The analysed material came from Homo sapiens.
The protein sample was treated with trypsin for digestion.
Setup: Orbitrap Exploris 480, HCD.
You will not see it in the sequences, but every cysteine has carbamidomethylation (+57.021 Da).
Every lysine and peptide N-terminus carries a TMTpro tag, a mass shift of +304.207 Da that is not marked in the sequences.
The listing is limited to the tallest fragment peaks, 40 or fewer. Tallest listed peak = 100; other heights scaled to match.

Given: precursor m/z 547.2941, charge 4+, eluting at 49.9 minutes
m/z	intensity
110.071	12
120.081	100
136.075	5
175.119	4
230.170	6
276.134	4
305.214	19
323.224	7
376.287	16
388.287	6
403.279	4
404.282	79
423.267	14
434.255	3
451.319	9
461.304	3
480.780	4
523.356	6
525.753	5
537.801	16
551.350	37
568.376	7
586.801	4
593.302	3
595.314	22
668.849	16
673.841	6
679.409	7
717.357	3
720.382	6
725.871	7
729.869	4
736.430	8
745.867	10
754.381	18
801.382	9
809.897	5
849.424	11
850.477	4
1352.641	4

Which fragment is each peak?
451.32 y1 +K; 423.27 y4^2+ +THR; 480.78 y5^2+ +D; 537.80 y6^2+ +N; 595.31 y7^2+ +D; 668.85 y8^2+ +F; 725.87 y9^2+ +N; 754.38 y10^2+ +G; 404.28 b1 +V; 551.35 b2 +F; 679.41 b3 +Q; 736.43 b4 +G; 850.48 b5 +N; 586.80 y7-NH3^2+; 717.36 y9-NH3^2+; 745.87 y10-NH3^2+; 809.90 y11-NH3^2+; 376.29 a1; 523.36 a2; 276.13 FQ internal; 110.07 immonium H; 120.08 immonium F; 305.21 cleaved tag

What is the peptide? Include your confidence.
VFQGNFDNDTHRK, probability 99%

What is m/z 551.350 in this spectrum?
m/z 551.350: b2, the first 2 residues (VF), charge 1+.

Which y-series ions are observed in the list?
y1, y4, y5, y6, y7, y8, y9 and y10.

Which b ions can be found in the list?
b1, b2, b3, b4 and b5.

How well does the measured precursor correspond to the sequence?
m/z (calc) = 547.2954; error = -2.4 ppm.